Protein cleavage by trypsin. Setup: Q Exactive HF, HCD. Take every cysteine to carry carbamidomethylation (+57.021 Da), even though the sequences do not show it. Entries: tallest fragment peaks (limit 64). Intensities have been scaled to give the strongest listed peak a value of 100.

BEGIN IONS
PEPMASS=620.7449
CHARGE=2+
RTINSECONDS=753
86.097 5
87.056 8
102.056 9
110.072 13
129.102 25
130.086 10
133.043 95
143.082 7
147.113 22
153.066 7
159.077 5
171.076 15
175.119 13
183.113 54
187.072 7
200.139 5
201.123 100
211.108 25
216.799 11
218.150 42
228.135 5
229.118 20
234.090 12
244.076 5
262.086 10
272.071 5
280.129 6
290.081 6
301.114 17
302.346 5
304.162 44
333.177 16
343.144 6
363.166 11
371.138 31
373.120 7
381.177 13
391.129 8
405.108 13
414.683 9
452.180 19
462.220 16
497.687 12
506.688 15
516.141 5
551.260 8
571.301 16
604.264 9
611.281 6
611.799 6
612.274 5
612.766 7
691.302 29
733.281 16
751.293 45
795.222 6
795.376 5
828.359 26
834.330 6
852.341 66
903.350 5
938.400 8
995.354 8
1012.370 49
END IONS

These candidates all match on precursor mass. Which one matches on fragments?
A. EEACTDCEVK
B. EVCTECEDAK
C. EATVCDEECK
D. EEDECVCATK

Choose B, EVCTECEDAK. Count of matched b and y ions: 1 for A, 9 for B, 1 for C and 1 for D.

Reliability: 99%
Ion assignments: 102.056 (a1) | 129.102 (y1-H2O) | 130.086 (y1-NH3) | 133.043 (immonium C(cam)) | 147.113 (y1) | 200.139 (y2-H2O) | 201.123 (a2) | 211.108 (b2-H2O) | 218.150 (y2) | 229.118 (b2) | 234.090 (internal CT-CO) | 244.076 (internal CT-H2O) | 262.086 (internal CT) | 272.071 (internal EC-H2O) | 290.081 (internal EC) | 333.177 (y3) | 371.138 (b3-H2O) | 373.120 (internal CTE-H2O) | 391.129 (internal CTE) | 405.108 (internal CED) | 462.220 (y4) | 497.687 (y8-H2O^2) | 506.688 (y8^2) | 733.281 (y6-H2O) | 751.293 (y6) | 834.330 (y7-H2O) | 852.341 (y7) | 995.354 (y8-NH3) | 1012.370 (y8)
Likely also present: DANLHSANDER, 2+, precursor 621.28. Ions: 175.119 (y1) | 187.072 (b2) | 301.114 (b3) | 304.162 (y2) | 551.260 (b5) | 691.302 (y6) | 828.359 (y7) | 938.400 (b9)